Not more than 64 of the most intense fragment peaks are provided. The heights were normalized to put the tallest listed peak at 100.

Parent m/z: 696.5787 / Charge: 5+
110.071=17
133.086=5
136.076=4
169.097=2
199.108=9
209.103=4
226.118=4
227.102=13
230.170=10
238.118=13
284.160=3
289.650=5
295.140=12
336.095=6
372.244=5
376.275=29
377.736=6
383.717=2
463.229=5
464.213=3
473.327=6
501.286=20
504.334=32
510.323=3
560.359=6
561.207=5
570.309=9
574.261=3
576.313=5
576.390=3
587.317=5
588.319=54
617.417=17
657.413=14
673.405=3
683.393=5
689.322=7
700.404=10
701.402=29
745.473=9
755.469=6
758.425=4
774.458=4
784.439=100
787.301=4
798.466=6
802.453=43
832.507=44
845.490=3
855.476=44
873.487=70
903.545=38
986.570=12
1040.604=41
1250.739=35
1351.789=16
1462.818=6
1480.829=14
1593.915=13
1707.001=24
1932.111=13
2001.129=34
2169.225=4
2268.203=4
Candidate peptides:
#1 [TMT6plex]-AAESLTAIPEPAS[Phospho]PQLLETPIHASQIQK[TMT6plex]: 99%
Modified residues: a TMT 6/10/11-plex tag on the N-terminus, phosphorylation on S13 and a TMT 6/10/11-plex tag on K28 | Calculated mass: 3477.8526 Da | Organism: Homo sapiens | Precursor neutral mass: 3477.857 Da
Interpreted peaks:
110.071 → Imm-H
169.097 → int. PA
199.108 → int. TP
209.103 → int. HA
226.118 → int. PQ
227.102 → int. PE
230.170 → whole tag
336.095 → int. PAS[Phospho]
372.244 → b2
376.275 → y1
501.286 → b3
504.334 → y2
561.207 → int. PAS[Phospho]PQ
570.309 → b4-H2O
588.319 → b4
617.417 → y3
673.405 → a5
683.393 → b5-H2O
701.402 → b5
745.473 → y4
774.458 → a6
784.439 → b6-H2O
802.453 → b6
832.507 → y5
845.490 → y13-NH3^2
855.476 → b7-H2O
873.487 → b7
903.545 → y6
986.570 → b8
1040.604 → y7
1250.739 → y9
1351.789 → y10
1462.818 → y11-H2O
1480.829 → y11
1593.915 → y12
1707.001 → y13
1932.111 → y15
2001.129 → y16-H3PO4
2169.225 → y18-H3PO4

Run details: The sample analysed here came from Homo sapiens. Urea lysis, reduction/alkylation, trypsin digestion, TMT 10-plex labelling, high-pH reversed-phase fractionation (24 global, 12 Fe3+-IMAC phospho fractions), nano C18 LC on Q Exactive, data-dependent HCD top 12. Recorded for this sample: strain: hiPSC-derived retinal pigment epithelium (from IMR-90 fibroblast iPSCs); material: cells. Protein digestion was performed with trypsin. The instrument used was Q Exactive. Fragment m/z values are singly charged equivalents where a charge could be assigned, and as recorded otherwise.